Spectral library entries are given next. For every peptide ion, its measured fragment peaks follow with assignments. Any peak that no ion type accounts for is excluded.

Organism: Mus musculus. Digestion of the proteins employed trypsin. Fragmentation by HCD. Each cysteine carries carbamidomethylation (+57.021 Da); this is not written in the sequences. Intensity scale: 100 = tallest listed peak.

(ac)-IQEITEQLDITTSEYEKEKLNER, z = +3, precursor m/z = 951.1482
197.128/3 <int(IT-H2O)>
215.139/5 <int(IT)>
231.096/3 <int(TE)>
240.097/3 <int(QE-H2O)>
242.149/4 <int(QL)>
256.164/13 <a2>
258.108/8 <int(QE)>
266.149/28 <y4^2>
284.160/49 <b2>
304.160/3 <y2>
357.176/4 <int(QLD)>
359.158/5 <int(TEQ)>
371.192/5 <int(QEI)>
385.208/5 <a3>
395.191/11 <b3-H2O>
396.173/9 <b3-NH3>
413.202/81 <b3>
418.205/5 <y3>
472.241/6 <int(QEIT)>
498.295/4 <a4>
526.290/13 <b4>
531.288/9 <y4>
609.325/5 <b5-H2O>
627.334/7 <b5>
659.382/10 <y5>
738.366/5 <b6-H2O>
763.378/7 <y12^2>
788.425/9 <y6>
813.900/9 <y13^2>
814.404/10 <y13^2+i>
870.440/18 <y14^2>
884.424/4 <b7>
916.524/7 <y7>
919.452/5 <y15-NH3^2>
927.958/24 <y15^2>
945.466/4 <parent-NH3^3>
984.501/24 <y16^2>
997.514/3 <b8>
1039.516/8 <y17-H2O^2>
1040.009/13 <y17-NH3^2>
1048.529/24 <y17^2>
1095.516/5 <b9-NH3>
1104.056/5 <y18-H2O^2>
1104.551/9 <y18-NH3^2>
1113.049/30 <y18^2>
1155.068/10 <y19-NH3^2>
1163.579/100 <y19^2>
1208.627/12 <y9>
1211.099/4 <y20-H2O^2>
1220.117/50 <y20^2>
1275.639/15 <y21-H2O^2>
1284.632/61 <y21^2>
1337.675/7 <y10>
1339.653/3 <y22-H2O^2>
1340.152/12 <y22-NH3^2>
1348.650/6 <y22^2>
1424.703/11 <y11>
1525.745/11 <y12>
1626.790/23 <y13>
1739.878/8 <y14>
1854.914/9 <y15>
1968.001/3 <y16>
How sure: 0.85

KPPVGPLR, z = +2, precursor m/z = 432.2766
70.066/35 <immonium P>
72.081/39 <immonium V>
84.081/61 <immonium K-NH3>
86.097/54 <immonium L/I>
101.108/5 <a1>
112.087/3 <immonium R-NH3>
158.093/7 <y1-NH3>
175.119/36 <y1>
208.145/7 <b2-H2O>
209.129/4 <b2-NH3>
226.156/13 <b2>
288.206/5 <y2>
319.702/22 <y6^2>
368.229/100 <y7^2>
425.251/3 <y4-NH3>
442.277/9 <y4>
541.342/6 <y5>
638.398/31 <y6>
735.449/5 <y7>
How sure: 0.99